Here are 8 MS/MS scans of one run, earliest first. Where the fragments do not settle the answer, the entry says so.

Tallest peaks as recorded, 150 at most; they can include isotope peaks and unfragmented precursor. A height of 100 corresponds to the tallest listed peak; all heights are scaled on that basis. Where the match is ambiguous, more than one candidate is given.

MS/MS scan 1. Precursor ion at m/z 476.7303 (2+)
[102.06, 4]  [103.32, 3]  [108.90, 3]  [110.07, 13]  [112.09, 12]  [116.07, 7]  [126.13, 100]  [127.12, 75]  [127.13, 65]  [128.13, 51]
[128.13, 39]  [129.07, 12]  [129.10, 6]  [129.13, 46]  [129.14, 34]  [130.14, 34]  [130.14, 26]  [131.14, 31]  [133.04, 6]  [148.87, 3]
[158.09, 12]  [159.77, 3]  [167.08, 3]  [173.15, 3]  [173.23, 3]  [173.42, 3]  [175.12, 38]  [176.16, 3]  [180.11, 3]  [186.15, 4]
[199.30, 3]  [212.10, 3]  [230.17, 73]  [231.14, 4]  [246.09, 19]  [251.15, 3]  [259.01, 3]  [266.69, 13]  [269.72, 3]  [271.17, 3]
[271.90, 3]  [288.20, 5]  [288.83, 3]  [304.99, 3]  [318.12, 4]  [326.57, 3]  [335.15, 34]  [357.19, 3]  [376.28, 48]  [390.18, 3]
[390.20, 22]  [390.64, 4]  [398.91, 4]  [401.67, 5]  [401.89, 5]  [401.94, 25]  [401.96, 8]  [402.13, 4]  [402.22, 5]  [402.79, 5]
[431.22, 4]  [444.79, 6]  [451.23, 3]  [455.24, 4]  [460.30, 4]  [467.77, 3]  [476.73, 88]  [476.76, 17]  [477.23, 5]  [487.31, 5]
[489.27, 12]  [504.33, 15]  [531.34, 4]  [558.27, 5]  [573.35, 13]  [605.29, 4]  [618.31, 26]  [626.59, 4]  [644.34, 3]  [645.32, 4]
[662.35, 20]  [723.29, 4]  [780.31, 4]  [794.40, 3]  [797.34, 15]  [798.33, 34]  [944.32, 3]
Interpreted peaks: -
Proposed peptides: unidentified

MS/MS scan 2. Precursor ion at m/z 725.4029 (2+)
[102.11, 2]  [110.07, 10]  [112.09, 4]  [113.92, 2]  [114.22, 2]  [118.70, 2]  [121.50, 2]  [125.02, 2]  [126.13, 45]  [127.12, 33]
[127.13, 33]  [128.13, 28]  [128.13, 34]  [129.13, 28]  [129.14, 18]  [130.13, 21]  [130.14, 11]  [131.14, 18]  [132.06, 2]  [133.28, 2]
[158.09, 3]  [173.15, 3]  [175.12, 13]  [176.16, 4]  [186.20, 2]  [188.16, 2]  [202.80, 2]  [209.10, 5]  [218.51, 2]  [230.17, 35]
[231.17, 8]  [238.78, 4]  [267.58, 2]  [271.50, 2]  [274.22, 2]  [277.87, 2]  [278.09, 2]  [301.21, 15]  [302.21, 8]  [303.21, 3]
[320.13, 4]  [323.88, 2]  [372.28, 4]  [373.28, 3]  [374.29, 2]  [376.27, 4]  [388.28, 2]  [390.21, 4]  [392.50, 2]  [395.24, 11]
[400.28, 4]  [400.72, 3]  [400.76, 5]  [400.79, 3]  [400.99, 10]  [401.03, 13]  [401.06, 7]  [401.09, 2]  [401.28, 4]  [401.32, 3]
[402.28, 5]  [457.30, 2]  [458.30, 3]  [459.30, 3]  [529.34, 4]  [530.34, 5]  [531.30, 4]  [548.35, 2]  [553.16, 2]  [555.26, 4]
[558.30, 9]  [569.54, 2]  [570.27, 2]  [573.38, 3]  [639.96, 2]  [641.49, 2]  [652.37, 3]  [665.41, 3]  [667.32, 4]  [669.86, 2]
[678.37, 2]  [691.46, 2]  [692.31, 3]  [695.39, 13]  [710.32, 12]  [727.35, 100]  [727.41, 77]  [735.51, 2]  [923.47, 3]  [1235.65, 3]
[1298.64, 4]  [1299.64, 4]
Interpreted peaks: -
Proposed peptides: unidentified

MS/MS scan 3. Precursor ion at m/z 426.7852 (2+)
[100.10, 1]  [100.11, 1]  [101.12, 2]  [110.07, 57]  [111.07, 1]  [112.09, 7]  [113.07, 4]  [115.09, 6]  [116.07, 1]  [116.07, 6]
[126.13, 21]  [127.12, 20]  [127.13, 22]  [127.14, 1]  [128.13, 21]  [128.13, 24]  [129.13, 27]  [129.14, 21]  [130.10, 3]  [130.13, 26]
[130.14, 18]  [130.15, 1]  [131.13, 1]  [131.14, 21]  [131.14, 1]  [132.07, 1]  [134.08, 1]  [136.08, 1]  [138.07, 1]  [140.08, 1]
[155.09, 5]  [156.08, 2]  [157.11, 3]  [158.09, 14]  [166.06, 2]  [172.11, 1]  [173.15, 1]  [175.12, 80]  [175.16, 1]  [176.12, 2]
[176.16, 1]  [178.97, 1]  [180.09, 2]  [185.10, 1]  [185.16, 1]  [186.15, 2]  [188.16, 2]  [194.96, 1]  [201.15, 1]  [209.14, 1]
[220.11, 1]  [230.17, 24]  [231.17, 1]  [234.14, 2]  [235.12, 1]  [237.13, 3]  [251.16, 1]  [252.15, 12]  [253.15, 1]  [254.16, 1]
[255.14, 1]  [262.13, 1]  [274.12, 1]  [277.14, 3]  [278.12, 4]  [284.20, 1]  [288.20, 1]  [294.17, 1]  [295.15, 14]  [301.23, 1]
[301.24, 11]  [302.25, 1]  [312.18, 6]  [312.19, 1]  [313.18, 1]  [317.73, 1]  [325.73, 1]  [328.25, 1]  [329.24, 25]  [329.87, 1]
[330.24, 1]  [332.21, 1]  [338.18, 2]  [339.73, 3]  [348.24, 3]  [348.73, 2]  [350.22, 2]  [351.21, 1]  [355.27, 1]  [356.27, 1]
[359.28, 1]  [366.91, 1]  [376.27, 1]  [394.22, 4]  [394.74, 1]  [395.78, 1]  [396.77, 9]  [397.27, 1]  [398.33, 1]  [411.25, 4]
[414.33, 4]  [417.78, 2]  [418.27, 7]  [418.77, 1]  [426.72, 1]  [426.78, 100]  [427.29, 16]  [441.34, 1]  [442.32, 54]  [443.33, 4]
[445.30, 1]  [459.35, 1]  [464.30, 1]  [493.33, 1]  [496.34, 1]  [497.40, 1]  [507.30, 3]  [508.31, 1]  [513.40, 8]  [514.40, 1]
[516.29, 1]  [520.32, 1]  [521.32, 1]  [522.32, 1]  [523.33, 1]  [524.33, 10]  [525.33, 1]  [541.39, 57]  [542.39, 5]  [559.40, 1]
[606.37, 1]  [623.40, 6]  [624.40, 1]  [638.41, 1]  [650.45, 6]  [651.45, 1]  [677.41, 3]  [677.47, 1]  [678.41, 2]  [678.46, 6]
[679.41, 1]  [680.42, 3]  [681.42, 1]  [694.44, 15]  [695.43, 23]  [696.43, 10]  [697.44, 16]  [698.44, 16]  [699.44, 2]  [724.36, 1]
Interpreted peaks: -
Proposed peptides: no peptide assigned

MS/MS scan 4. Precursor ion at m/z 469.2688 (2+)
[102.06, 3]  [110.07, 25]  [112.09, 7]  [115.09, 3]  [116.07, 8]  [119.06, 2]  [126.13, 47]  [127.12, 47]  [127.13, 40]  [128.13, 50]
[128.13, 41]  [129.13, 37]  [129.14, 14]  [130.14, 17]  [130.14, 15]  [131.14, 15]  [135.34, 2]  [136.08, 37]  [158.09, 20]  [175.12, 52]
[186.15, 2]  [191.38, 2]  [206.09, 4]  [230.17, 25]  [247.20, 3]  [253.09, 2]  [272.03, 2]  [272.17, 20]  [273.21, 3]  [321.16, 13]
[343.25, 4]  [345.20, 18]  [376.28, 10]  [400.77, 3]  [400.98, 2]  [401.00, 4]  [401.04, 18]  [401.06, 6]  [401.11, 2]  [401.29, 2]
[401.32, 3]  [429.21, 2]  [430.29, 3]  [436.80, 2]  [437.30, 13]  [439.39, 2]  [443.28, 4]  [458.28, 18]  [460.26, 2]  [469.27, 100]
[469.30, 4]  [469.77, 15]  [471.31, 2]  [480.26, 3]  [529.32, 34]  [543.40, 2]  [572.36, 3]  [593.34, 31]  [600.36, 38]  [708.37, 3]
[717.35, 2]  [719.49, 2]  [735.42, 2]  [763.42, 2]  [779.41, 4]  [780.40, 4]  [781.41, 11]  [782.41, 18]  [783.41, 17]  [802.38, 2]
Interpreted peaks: -
Proposed peptides: no reliable match

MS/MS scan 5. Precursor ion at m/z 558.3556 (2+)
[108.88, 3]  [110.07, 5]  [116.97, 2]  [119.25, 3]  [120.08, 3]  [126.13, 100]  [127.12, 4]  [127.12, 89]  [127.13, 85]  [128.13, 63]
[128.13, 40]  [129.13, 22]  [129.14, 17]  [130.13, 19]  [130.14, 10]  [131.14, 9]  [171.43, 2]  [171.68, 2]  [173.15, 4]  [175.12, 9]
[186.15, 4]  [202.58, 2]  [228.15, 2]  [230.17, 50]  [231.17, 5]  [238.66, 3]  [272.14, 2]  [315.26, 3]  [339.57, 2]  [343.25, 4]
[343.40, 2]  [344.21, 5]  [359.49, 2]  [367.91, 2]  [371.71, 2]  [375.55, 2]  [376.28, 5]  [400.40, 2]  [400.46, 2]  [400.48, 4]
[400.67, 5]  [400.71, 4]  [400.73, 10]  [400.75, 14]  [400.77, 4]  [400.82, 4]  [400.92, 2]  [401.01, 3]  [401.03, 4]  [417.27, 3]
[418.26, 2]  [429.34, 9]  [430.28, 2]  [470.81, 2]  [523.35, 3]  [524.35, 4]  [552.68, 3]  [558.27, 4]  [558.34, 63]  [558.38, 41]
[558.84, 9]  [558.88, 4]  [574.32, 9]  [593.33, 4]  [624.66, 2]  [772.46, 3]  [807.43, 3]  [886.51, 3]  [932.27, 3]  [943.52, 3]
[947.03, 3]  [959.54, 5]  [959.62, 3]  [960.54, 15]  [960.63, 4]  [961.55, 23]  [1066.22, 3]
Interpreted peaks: -
Proposed peptides: no peptide assigned

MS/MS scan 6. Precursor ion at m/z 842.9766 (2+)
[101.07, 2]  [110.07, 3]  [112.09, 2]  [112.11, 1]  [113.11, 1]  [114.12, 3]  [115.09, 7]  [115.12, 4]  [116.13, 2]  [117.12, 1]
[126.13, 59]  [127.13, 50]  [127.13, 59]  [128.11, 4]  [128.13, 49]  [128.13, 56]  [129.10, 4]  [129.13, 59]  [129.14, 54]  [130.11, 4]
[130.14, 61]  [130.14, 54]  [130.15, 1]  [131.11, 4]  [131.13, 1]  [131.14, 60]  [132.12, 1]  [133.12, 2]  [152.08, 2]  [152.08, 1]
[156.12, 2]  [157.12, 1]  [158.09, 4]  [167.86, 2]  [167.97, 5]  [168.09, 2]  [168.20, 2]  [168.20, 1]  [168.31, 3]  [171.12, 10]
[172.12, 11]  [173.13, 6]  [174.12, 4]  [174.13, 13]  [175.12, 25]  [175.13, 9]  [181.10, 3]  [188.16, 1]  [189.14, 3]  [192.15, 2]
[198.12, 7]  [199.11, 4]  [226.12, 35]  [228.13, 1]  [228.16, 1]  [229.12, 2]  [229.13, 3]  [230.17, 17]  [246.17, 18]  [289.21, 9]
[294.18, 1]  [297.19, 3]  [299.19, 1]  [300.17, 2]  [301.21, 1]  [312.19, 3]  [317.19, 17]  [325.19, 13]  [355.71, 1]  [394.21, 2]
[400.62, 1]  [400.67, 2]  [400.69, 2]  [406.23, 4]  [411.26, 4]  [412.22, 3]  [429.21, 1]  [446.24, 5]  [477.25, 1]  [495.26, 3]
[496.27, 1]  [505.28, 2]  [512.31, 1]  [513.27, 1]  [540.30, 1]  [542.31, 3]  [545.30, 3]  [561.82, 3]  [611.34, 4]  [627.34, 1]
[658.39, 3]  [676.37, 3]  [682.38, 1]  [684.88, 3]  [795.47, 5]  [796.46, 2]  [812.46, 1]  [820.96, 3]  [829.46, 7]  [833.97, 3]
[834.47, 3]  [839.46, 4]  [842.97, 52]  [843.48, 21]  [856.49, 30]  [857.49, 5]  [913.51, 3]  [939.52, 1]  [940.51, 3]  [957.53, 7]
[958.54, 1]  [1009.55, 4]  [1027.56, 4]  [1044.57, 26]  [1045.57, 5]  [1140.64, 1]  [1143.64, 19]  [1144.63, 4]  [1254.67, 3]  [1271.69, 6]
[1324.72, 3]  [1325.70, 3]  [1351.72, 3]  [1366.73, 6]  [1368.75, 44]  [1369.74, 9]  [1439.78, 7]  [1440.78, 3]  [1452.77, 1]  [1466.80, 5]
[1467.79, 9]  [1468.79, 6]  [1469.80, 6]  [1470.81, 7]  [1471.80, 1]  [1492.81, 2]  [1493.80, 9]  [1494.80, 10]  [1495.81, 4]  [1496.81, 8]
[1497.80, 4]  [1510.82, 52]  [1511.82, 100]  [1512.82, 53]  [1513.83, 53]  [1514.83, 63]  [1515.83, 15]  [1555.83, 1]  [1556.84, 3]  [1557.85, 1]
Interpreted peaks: -
Proposed peptides: no peptide assigned

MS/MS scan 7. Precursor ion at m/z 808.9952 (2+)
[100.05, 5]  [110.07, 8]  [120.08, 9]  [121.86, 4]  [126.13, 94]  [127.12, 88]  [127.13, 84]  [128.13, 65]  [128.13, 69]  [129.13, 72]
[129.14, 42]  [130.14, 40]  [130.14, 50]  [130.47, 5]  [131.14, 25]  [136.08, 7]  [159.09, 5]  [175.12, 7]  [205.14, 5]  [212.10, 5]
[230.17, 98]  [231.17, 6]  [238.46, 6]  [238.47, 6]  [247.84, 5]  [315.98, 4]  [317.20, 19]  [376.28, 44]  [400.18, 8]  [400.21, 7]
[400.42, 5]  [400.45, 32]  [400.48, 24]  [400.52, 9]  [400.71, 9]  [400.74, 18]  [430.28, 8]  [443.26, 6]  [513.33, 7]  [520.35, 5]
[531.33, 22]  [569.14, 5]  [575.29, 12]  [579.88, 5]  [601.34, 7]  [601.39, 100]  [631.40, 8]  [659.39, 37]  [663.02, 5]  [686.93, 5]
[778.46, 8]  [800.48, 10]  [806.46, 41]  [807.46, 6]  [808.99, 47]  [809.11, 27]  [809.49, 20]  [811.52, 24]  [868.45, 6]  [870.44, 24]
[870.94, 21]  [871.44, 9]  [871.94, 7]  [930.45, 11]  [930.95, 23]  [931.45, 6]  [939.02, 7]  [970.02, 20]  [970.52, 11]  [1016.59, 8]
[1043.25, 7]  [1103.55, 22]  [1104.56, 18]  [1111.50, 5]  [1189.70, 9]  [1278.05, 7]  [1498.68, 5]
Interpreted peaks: y1 at 376.28, y3 at 601.39, y5 at 811.52, b1 at 317.20, b2 at 430.28, b3 at 531.33, b4 at 659.39, b5 at 806.46, b7 at 1016.59, b3-H2O at 513.33, a4 at 631.40, a5 at 778.46, precursor-NH3 2+ at 800.48, precursor 2+ at 808.99, imm. F at 120.08, cleaved tag at 230.17, tag reporter at 126.13, tag reporter at 127.12, tag reporter at 127.13, tag reporter at 128.13, tag reporter at 128.13, tag reporter at 129.13, tag reporter at 129.14, tag reporter at 130.14, tag reporter at 130.14, tag reporter at 131.14, cleaved tag isotope at 231.17, b5 isotope at 807.46, precursor 2+ isotope at 809.49
Proposed peptides:
1. [+229.1629]-SITQFPIPQK[+229.1629] (prob. 85%)
2. other (prob. 15%)
Formula: C70[13C]8H127N15[15N]2O19
Protein match: Nuclear protein in the AT region (Predicted) (Npat, A6J4J5)
Species: Rattus norvegicus
Order not shown by the fragments: P6-I7, P8-Q9

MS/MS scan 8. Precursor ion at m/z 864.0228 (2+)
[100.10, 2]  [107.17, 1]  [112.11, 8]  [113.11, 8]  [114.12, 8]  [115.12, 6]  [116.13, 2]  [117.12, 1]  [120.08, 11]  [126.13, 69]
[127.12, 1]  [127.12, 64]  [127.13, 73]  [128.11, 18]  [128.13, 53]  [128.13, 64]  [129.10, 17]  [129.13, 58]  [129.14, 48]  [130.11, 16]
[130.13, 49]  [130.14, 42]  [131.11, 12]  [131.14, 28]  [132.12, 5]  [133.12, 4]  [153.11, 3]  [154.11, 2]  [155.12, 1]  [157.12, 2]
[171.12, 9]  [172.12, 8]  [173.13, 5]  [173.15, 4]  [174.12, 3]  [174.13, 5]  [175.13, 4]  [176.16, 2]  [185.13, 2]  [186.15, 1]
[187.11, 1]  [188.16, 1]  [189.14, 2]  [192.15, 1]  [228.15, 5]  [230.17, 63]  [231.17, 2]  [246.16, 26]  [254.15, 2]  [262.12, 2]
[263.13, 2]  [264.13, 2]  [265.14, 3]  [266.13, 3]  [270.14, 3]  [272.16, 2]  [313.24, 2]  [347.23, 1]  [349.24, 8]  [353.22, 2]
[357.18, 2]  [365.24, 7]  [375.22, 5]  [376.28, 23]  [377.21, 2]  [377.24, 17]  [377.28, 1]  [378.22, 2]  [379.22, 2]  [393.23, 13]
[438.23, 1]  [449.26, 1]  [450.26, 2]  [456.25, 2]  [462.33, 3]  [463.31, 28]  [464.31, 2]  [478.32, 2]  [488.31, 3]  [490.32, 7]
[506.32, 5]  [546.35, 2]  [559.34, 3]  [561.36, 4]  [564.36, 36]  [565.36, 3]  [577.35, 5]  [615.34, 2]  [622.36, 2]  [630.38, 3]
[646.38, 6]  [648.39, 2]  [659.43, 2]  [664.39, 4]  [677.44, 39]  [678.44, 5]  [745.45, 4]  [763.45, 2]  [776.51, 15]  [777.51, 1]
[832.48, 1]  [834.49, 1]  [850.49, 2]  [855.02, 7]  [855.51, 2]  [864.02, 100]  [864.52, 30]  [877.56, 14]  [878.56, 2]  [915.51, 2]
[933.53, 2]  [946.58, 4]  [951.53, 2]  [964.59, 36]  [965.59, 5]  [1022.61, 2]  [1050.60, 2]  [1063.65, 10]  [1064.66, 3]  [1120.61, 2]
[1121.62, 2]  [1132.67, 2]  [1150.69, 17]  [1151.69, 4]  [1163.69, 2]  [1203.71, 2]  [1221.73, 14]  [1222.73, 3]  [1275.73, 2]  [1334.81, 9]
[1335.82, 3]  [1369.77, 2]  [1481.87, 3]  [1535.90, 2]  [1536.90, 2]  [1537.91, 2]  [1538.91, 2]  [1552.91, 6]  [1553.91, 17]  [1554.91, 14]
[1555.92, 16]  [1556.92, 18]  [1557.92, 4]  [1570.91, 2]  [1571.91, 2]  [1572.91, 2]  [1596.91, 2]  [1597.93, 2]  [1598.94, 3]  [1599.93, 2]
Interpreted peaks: y1 at 376.28, y2 at 490.32, y3 at 577.35, y4 at 664.39, b5 at 1063.65, b6 at 1150.69, y3-H2O at 559.34, y4-H2O at 646.38, b6-H2O at 1132.67, precursor-H2O 2+ at 855.02, precursor 2+ at 864.02, imm. F at 120.08, cleaved tag at 230.17, tag reporter at 126.13, tag reporter at 127.12, tag reporter at 127.12, tag reporter at 127.13, tag reporter at 128.13, tag reporter at 128.13, tag reporter at 129.13, tag reporter at 129.14, tag reporter at 130.13, tag reporter at 130.14, tag reporter at 131.14, cleaved tag isotope at 231.17, y1 isotope at 377.28, precursor-H2O 2+ isotope at 855.51, precursor 2+ isotope at 864.52, b5 isotope at 1064.66, b6 isotope at 1151.69
Proposed peptides:
1. [+229.1629]-VK[+229.1629]ETFSSNK[+229.1629] (prob. 35%)
2. [+229.1629]-IFSEK[+229.1629]SSNK[+229.1629] (prob. 10%)
3. other (prob. 55%)
Another sequence also explains some of the peaks.

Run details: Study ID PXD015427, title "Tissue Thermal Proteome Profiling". The analysed material came from Rattus norvegicus. The sample was digested using trypsin. Instrument used: Q Exactive. Fragmentation used: HCD.